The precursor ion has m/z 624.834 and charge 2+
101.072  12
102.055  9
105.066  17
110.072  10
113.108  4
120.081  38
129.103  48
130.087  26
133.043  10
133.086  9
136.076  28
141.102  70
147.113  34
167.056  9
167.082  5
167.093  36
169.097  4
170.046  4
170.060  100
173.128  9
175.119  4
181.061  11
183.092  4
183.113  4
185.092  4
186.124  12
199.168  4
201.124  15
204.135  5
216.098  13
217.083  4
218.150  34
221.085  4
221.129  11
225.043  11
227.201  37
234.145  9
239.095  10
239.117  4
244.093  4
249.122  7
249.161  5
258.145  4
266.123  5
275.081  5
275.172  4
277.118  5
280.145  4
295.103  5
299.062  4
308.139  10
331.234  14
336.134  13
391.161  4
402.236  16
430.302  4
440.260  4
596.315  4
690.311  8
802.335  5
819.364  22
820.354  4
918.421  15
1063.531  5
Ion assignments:
147.113  y1
218.150  y2
331.234  y3
430.302  y4
1063.531  y9
690.311  b5
819.364  b6
918.421  b7
129.103  y1-H2O
130.087  y1-NH3
201.124  y2-NH3
802.335  b6-NH3
391.161  ENF internal
102.055  immonium E
120.081  immonium F
Sequence: K[Carbamidomethyl]NENFEVIAK
Confidence: 55%
Close rivals: [Carbamidomethyl]-KNENFEVIAK (confidence 30%)
Positional isomers that this scan does not fully resolve.
Source protein: Complement C3 (C3, A0A8C0NYP3)
Location: 1376-1385

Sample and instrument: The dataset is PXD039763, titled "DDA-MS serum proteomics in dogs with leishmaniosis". Sample: Canis lupus familiaris. Pooled serum digested with trypsin, optionally ProteoMiner-enriched or SCX-fractionated (100, 200, 400 mM NH4HCO3); iRT peptides added; nanoLC 120 min gradient, Q Exactive Plus DDA Top10. Conditions of this sample: material: serum; extract: SCX elution 100 mM NH4HCO3. The protease used was trypsin.